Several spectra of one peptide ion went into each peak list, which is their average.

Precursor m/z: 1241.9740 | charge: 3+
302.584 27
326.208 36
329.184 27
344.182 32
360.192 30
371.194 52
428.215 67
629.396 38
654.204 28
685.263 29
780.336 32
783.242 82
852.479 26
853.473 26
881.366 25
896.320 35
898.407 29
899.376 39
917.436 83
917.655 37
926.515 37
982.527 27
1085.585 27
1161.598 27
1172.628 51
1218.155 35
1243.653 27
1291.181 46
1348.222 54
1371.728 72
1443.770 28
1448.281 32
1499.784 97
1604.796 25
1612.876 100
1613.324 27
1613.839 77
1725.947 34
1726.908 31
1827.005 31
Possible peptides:
#1 QLEQDTN[+0.9840]SILFIDEIHTIIGAGAASGGQVDAANLIK (0.90)
Modifications: deamidation on N7
Formula: C162H263N43O57
Backbone bonds with an ion: 14 of 35
Taxon: Escherichia coli
Stretches of unproven order: Q1-L2, D5-L10, F11-I15, G20-A21, G22-A23, G26-D30, A31-K36
Annotated peaks: 629.396 (y6), 1085.585 (y11), 1172.628 (y12), 1243.653 (y13), 1371.728 (y15), 1499.784 (y17), 1612.876 (y18), 1725.947 (y19), 1827.005 (y20), 982.527 (y21^2), 1291.181 (y26^2), 1613.324 (y32^2), 1161.598 (y34^3), 371.194 (b3), 1604.796 (y32-NH3^2), 899.376 (b8-H2O), 1613.839 (y32^2 13C)

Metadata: The biological material was derived from Escherichia coli. Fragmentation by HCD.